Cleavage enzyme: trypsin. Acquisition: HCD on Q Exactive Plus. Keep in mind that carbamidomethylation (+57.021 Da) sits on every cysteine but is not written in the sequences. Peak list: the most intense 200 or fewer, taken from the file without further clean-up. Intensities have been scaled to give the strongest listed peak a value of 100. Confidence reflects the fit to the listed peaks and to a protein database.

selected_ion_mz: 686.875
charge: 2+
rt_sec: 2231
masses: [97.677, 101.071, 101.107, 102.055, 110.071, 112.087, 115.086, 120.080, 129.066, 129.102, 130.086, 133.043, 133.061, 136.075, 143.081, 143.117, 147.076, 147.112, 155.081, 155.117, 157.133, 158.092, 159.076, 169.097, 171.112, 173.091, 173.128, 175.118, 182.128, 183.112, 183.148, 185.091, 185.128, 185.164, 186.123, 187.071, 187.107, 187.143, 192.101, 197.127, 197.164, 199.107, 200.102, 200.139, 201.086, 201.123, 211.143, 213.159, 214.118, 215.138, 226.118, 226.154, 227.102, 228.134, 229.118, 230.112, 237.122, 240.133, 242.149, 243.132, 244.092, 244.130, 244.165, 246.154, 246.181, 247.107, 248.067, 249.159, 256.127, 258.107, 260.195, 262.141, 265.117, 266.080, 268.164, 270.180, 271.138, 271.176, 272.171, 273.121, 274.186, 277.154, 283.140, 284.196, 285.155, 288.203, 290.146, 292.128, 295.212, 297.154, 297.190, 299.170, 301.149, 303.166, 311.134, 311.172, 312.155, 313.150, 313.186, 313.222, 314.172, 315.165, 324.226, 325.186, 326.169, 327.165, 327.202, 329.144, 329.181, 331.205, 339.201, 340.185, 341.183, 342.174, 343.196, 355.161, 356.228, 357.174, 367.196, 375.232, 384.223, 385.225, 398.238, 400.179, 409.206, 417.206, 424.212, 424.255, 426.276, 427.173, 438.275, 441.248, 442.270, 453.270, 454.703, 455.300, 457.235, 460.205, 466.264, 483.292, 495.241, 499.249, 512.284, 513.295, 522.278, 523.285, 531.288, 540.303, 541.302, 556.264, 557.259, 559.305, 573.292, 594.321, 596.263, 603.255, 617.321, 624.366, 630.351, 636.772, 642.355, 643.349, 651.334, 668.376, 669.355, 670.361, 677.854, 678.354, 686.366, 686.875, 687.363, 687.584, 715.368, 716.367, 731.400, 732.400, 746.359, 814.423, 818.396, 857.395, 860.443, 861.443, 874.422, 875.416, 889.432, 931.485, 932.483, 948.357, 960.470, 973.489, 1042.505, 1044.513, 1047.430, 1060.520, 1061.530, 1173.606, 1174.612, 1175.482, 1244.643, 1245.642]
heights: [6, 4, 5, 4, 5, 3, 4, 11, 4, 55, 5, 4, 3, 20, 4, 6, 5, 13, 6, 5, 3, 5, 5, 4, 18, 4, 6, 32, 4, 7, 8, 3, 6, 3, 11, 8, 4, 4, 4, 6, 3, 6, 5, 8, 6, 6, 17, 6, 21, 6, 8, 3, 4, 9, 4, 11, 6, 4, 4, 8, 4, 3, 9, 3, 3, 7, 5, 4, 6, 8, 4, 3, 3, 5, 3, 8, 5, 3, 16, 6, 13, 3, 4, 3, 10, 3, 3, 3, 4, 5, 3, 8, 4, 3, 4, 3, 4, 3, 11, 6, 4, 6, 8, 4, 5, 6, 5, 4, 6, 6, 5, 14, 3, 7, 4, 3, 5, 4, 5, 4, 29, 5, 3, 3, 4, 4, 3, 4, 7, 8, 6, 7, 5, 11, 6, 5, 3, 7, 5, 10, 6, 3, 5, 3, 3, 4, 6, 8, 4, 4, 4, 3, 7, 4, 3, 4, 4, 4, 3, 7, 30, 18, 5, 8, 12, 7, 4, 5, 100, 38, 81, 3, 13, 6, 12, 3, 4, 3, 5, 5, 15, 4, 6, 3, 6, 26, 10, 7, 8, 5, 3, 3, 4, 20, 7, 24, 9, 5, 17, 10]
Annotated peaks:
y1 +R 175.118
y2 +V 274.186
y4 +QE 531.288
y5 +V 630.351
y6 +T 731.400
y7 +E 860.443
y8 +A 931.485
y9 +E 1060.520
y10 +L 1173.606
y11 +A 1244.643
b2 +KA 200.139
b3 +L 313.222
b4 +E 442.270
b5 +A 513.295
y1-NH3 158.092
y8-H2O^2+ 457.235
y9-H2O 1042.505
b2-H2O 182.128
b2-NH3 183.112
b3-H2O 295.212
b4-H2O 424.255
a1 101.107
prec-NH3^2+ 678.354
prec^2+ 686.875
internal TVQ-H2O 311.172
internal ALE 314.172
internal TVQ 329.181
internal VQE 357.174
imm(Q) 101.071
imm(E) 102.055
imm(R-NH3) 112.087
y6 isotope 732.400
y7 isotope 861.443
y8 isotope 932.483
y9 isotope 1061.530
y10 isotope 1174.612
y11 isotope 1245.642
Putative peptide: KALEAETVQEVR (high)
Modified residues: none; Chemical formula: C58H101N17O21; Explained intensity: 22%; Measured neutral mass: 1371.735 Da; Residues the ladder does not order: Q9-E10